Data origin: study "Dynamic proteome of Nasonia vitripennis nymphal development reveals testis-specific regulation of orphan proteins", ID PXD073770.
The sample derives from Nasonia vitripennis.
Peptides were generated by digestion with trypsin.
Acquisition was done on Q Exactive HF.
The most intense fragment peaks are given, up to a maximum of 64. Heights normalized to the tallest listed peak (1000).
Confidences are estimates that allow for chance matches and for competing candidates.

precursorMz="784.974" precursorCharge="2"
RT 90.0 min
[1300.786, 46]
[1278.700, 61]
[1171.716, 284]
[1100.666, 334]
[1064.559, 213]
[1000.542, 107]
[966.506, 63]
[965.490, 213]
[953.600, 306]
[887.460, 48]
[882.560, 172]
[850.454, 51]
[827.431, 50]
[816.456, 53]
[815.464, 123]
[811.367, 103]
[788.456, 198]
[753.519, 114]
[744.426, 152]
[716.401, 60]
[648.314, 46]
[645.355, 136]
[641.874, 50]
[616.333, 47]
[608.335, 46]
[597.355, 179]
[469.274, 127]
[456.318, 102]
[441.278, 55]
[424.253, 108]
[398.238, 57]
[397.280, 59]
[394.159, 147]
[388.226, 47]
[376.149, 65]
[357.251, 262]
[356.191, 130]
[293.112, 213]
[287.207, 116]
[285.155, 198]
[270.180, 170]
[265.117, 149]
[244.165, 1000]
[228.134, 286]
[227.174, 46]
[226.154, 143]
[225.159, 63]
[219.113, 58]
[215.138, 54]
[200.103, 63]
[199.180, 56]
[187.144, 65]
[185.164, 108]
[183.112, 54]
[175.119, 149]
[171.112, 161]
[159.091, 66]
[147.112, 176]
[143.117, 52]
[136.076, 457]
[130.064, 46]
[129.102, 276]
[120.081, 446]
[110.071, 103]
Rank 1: LGVQAFAEALLVIPK, 0.99
Mods: none
Molecular formula: C75H125N17O19
Calculated mass: 1567.9338 Da
Explained intensity: 58%
Precursor neutral mass: 1567.933 Da
Order not fixed by the main ion series: L1-G2
Fragment assignments:
y1+: 147.112
y2+: 244.165
y3+: 357.251
y4+: 456.318
y7+: 753.519
y8+: 882.560
y9+: 953.600
y10+: 1100.666
y11+: 1171.716
b2+: 171.112
b3+: 270.180
b4+: 398.238
b5+: 469.274
b9+: 887.460
b10+: 1000.542
y1-H2O+: 129.102
y2-H2O+: 226.154
y12-NH3++: 641.874
a2+: 143.117
a5+: 441.278
int(LL-CO): 199.180
int(QA): 200.103
int(AF): 219.113
int(LL): 227.174
int(VQ): 228.134
int(GVQ): 285.155
int(GVQA): 356.191
int(ALLV): 397.280
imm. F: 120.081
Another precursor seems to contribute: YETLVDELSNIFK (2+, m/z 785.91): b2+ 293.112, b3+ 394.159, y5+ 608.335, y8+ 965.490, y9+ 1064.559